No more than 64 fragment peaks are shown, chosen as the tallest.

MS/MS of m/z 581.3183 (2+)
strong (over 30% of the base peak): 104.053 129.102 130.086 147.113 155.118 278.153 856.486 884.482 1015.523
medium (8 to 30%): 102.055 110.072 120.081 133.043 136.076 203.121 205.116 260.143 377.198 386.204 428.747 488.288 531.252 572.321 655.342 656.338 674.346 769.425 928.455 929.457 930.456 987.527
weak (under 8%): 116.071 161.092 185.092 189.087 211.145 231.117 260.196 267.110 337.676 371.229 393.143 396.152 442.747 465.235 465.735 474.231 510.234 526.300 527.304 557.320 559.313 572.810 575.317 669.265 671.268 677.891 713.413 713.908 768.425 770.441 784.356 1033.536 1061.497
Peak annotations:
  884.482 b8
  147.113 y1
  129.102 y1-H2O
  130.086 y1-NH3
  278.153 y2
  1015.523 b9
  104.053 immonium M
  856.486 a8
  674.346 b6
  987.527 a9
  386.204 b7++
  656.338 b6-H2O
  377.198 b7-H2O++
  488.288 y4
  260.143 y2-H2O
  102.055 immonium E
  442.747 b8++
  337.676 b6++
  474.231 b4
  575.317 y5
  572.810 precursor-NH3++
  211.145 int(PL)
  189.087 b2
  185.092 int(SP)
  161.092 a2
Likeliest peptide: STERLSPLMK
Estimated confidence: confident, 99%
Mods: none | Chemical formula: C49H88N14O16S | Mass error: -0.3 ppm | Intensity explained: 67% | Cleavages seen: 7 of 9 | Protein: Leucine-rich repeat-containing protein 7 (LRRC7, Q96NW7) | Species: Homo sapiens | Order taken from the database: S1-T2, E3-R4

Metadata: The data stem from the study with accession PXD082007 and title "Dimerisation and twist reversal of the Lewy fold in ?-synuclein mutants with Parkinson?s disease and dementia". The sample is from Homo sapiens. Sample details: material: brain; extract: sarkosyl-insoluble fraction; clinical group: Parkinson's disease; method: label-free LC-MS/MS, Q Exactive Plus. Digest: trypsin. Precursors were fragmented using HCD.